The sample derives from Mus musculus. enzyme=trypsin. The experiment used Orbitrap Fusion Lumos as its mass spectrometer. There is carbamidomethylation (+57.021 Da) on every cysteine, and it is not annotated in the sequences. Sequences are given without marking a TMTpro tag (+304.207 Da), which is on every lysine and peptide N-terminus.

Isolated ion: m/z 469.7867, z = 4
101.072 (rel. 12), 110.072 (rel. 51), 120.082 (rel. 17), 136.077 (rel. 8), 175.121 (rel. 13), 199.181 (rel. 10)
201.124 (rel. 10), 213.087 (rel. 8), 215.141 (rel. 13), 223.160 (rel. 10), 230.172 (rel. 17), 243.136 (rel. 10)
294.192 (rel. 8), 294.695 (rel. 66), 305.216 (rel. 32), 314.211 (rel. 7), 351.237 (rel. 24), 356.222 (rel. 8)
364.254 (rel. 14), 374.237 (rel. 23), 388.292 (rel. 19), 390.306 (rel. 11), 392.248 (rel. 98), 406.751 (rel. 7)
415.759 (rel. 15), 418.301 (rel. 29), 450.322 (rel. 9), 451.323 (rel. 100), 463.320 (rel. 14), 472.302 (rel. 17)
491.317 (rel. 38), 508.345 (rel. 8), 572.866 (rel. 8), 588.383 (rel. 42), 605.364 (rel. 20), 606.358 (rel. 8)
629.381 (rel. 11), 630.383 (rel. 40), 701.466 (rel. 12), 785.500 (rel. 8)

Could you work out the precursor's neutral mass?
1875.118 Da; that is (m/z − 1.00728) times 4.

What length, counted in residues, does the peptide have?
The peptide has 11 residues.

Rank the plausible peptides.
SVNQSLLELHK
Posterior probability: 99%

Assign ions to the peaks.
101.072  imm(Q)
110.072  imm(H)
201.124  int SL
215.141  int LE-CO
243.136  int LE
294.695  y(2)(2+)
305.216  intact tag
314.211  int SLL
351.237  y(3)(2+)
356.222  int LLE
364.254  a(1)
392.248  b(1)
406.751  y(4)-H2O(2+)
415.759  y(4)(2+)
451.323  y(1)
463.320  a(2)
472.302  y(5)(2+)
491.317  b(2)
588.383  y(2)
605.364  b(3)
701.466  y(3)